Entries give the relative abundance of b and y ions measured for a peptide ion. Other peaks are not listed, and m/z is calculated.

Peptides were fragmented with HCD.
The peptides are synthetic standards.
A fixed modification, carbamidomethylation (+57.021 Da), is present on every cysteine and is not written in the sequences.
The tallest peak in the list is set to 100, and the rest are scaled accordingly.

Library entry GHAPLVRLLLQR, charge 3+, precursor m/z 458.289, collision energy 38
175.119 25 y1
195.088 95 b2
266.125 18 b3
303.178 3 y2
399.769 2 y6++
416.262 7 y3
449.303 5 y7++
476.262 1 b5
505.845 4 y8++
529.346 8 y4
554.372 96 y9++
589.890 100 y10++
642.430 12 y5

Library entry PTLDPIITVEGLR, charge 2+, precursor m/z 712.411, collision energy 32
175.119 4 y1
199.108 27 b2
312.192 5 b3
345.224 8 y3
427.219 49 b4
474.267 3 y4
499.306 7 y9++
524.271 3 b5
573.336 4 y5
637.356 2 b6
674.383 16 y6
750.440 2 b7
787.467 17 y7
900.551 7 y8
997.604 100 y9
1112.631 24 y10
1225.715 18 y11
1326.763 8 y12

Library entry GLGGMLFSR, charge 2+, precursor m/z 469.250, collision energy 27
171.113 22 b2
175.119 2 y1
228.134 4 b3
262.151 4 y2
285.156 2 b4
327.176 2 y5++
409.219 15 y3
416.196 2 b5
440.739 1 y8++
522.303 20 y4
653.344 8 y5
710.365 12 y6
767.387 100 y7

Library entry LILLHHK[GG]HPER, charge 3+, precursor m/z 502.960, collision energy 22
175.119 1 y1
227.175 15 b2
269.640 2 y4++
340.259 4 b3
390.709 2 y5++
401.214 5 y3
459.239 5 y6++
485.303 1 b7++
527.768 12 y7++
538.273 2 y4
553.833 5 b8++
584.310 17 y8++
640.852 100 y9++
666.880 2 b10++
697.394 15 y10++
780.411 1 y5
917.470 1 y6